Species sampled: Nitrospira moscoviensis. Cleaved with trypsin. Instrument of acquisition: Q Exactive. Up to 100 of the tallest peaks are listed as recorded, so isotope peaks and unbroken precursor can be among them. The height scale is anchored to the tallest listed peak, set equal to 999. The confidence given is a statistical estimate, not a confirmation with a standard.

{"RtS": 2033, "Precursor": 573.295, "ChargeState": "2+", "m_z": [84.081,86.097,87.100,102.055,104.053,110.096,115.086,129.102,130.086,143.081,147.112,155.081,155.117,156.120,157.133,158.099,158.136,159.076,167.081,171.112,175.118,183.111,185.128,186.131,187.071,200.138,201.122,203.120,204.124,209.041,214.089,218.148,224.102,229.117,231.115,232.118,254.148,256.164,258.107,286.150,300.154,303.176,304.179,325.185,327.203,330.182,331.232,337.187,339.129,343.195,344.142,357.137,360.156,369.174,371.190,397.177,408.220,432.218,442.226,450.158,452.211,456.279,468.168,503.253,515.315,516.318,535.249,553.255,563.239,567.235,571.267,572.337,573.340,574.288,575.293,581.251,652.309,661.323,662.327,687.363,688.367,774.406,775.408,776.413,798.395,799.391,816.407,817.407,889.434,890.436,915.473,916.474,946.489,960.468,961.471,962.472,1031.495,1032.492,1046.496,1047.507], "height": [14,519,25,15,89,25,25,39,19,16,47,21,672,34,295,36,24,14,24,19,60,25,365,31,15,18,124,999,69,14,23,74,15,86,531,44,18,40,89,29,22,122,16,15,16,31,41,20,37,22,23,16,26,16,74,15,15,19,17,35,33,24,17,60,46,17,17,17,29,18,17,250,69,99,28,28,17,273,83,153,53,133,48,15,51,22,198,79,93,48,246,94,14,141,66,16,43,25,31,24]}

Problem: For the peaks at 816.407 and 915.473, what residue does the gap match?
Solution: A gap of 99.066 fits valine (V), residue mass 99.068.

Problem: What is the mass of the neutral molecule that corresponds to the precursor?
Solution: Taking the proton mass 1.00728 off the m/z and then multiplying by 2 gives 1144.575 Da.

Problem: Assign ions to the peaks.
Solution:
| m/z | ion |
|---|---|
| 147.11 | y1 |
| 218.15 | y2 |
| 331.23 | y3 |
| 515.32 | y5 |
| 687.36 | y7 |
| 816.41 | y8 |
| 915.47 | y9 |
| 231.12 | b2 |
| 330.18 | b3 |
| 129.10 | y1-H2O |
| 130.09 | y1-NH3 |
| 200.14 | y2-H2O |
| 201.12 | y2-NH3 |
| 798.40 | y8-H2O |
| 203.12 | a2 |
| 155.08 | internal GP |
| 229.12 | internal VE |
| 344.14 | internal VED |
| 357.14 | internal DGPS |
| 360.16 | internal MVE |
| 84.08 | Imm-K-NH3 |
| 86.10 | Imm-L/I |
| 102.06 | Imm-E |
| 104.05 | Imm-M |
| 87.10 | Imm-L/I isotope |
| 204.12 | a2 isotope |
| 232.12 | b2 isotope |
| 516.32 | y5 isotope |
| 688.37 | y7 isotope |
| 817.41 | y8 isotope |
| 916.47 | y9 isotope |

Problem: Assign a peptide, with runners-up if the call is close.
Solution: VMVEDGPSIAK, very high, 99%
Apparently also in the isolation window: LAADLSAAEQR, charge 2, m/z 572.80; its peaks: y1 175.12, b2 185.13, b3 256.16, y2 303.18, b4 371.19, y3 432.22, y4 503.25, y5 574.29, y6 661.32, y7 774.41, y8 889.43, y9 960.47